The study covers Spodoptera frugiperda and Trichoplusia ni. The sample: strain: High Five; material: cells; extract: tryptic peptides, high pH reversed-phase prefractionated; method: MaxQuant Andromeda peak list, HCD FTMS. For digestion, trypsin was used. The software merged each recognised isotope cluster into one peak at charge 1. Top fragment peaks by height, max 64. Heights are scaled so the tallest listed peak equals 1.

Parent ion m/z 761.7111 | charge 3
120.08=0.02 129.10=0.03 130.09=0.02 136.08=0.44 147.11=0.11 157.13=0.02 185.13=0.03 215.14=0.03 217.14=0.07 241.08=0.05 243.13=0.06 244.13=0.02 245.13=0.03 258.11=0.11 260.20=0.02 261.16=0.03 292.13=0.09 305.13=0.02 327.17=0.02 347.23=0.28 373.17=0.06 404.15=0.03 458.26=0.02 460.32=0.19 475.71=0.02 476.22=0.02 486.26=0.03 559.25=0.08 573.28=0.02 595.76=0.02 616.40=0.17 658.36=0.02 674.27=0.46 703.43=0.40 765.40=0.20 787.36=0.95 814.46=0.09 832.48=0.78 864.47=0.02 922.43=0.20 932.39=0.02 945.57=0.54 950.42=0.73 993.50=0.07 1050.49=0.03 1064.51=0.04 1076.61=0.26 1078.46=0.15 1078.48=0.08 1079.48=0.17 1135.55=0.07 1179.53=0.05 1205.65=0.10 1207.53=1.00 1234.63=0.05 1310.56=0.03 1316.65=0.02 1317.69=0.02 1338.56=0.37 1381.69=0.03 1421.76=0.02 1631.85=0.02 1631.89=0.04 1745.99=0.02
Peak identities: y1 +K (147.11) | y2 +L (260.20) | y3 +S (347.23) | y4 +I (460.32) | y6 +GV (616.40) | y7 +S (703.43) | y8 +E (832.48) | y9 +I (945.57) | y10 +M (1076.61) | y11 +E (1205.65) | b5 (559.25) | b6 +D (674.27) | b7 +L (787.36) | b8 +Y (950.42) | b8(2+) (475.71) | b9 +Q (1078.48) | b10 +E (1207.53) | b11 +M (1338.56) | y1-18 (129.10) | y1-17 (130.09) | y8-18 (814.46) | y12-18(2+) (658.36) | a8 (922.43) | a9 (1050.49) | a10 (1179.53) | int IE-28 (215.14) | int IE (243.13) | int SGV (244.13) | int QE (258.11) | int YQ (292.13) | int ESGV (373.17) | immonium Y (136.08)
Potential peptides:
1. TREGN[Deamidated]DLYQEMIESGVISLK, 95%
PTMs: deamidation on N5
Chemical formula: C97H159N25O36S
Calculated mass: 2282.1100 Da
Matched intensity: 85%
Bonds covered: 14 of 19
Precursor neutral mass: 2282.111 Da
Order not fixed by the main ion series: T1-N5, G15-V16